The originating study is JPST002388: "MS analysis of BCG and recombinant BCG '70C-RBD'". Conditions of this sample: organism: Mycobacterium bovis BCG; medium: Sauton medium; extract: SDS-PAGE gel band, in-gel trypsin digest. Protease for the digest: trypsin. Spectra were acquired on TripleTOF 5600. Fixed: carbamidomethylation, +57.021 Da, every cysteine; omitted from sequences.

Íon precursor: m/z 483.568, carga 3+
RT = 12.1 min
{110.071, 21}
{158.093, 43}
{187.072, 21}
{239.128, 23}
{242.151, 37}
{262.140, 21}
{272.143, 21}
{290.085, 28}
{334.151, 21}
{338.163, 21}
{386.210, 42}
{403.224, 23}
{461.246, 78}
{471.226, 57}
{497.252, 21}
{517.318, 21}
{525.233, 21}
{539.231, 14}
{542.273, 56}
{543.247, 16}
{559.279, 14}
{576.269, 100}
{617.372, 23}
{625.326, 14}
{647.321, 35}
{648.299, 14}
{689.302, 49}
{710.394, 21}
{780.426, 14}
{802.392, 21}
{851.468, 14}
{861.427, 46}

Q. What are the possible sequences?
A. QRADAM(ox)LADAQSR
ID confidence: very strong

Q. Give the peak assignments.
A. 576.27 = y5, 461.25 = y4, 471.23 = b4, 542.27 = b5, 689.30 = b6, 158.09 = y1-NH3, 647.32 = y6, 187.07 = internal AD, 525.23 = b5-NH3, 802.39 = b7

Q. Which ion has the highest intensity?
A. Identity of m/z 576.269: y5 - the last 5 residues (DAQSR), charge 1+.

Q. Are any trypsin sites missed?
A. Missed sites: 1, after R2.

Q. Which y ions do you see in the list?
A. y4, y5 and y6.